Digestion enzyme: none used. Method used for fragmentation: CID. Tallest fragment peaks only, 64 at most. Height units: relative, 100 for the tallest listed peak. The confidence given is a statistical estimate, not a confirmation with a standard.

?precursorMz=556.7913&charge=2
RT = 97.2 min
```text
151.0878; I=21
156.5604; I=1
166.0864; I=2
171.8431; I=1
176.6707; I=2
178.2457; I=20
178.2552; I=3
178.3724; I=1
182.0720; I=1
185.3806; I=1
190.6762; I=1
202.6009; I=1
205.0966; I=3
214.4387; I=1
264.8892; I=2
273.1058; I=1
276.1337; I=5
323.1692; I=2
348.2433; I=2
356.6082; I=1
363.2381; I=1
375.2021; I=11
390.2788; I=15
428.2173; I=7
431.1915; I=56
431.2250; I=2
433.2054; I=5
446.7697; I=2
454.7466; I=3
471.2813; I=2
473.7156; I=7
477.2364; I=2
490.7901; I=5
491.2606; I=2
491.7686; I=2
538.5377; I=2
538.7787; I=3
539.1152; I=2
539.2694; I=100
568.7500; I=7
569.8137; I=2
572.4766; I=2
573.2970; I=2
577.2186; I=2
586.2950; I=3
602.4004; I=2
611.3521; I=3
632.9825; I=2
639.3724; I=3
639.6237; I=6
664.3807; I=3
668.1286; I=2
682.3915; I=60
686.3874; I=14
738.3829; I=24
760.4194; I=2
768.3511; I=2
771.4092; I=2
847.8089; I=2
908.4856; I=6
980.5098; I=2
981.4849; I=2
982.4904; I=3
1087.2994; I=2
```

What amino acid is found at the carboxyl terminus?
W, that is, tryptophan.

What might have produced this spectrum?
  QFVPPLPEW | 0.95

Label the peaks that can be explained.
* 682.3915 = b6
* 431.1915 = y3
* 738.3829 = y6
* 375.2021 = b3
* 908.4856 = b8
* 276.1337 = b2
* 664.3807 = b6-H2O
* 205.0966 = y1

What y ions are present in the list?
y1, y3 and y6.